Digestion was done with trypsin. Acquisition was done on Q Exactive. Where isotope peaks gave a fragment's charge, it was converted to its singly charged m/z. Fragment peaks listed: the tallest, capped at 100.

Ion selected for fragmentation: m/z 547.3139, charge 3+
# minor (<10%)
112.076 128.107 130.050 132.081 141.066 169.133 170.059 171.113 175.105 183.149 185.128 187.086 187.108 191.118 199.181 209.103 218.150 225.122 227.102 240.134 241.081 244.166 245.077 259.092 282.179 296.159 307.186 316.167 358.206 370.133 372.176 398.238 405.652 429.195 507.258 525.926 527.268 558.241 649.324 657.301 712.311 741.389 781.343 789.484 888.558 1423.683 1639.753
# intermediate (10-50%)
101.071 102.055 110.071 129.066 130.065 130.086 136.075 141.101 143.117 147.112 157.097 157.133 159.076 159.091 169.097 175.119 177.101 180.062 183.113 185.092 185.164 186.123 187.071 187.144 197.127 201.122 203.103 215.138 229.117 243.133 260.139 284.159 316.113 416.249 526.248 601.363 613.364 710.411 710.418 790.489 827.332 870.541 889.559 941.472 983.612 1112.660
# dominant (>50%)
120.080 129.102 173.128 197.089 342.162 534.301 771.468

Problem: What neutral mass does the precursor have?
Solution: The m/z less the proton mass (1.00728), all multiplied by 3, is 1638.920 Da.

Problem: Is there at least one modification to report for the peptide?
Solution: Yes, specifically carbamidomethylation on K11.

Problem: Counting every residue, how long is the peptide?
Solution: Residues: 15.

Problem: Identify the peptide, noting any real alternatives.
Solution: VGEEIEIVGIK[Carbamidomethyl]PTAK [good]

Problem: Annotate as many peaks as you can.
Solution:
m/z 147.112: y1
m/z 218.150: y2
m/z 416.249: y4
m/z 601.363: y5
m/z 771.468: y7
m/z 870.541: y8
m/z 983.612: y9
m/z 1112.660: y10
m/z 157.097: b2
m/z 657.301: b6
m/z 130.086: y1-NH3
m/z 201.122: y2-NH3
m/z 398.238: y4-H2O
m/z 129.102: a2
m/z 316.113: internal GEE
m/z 372.176: internal EEI
m/z 429.195: internal GEEI
m/z 102.055: imm E

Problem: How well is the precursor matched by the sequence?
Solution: The calculated m/z is 547.3137, so the error is +0.4 ppm.

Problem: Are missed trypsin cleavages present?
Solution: None present.

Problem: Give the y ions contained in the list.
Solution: y1, y2, y4, y5, y7, y8, y9 and y10.

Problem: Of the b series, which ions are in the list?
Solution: b2 and b6.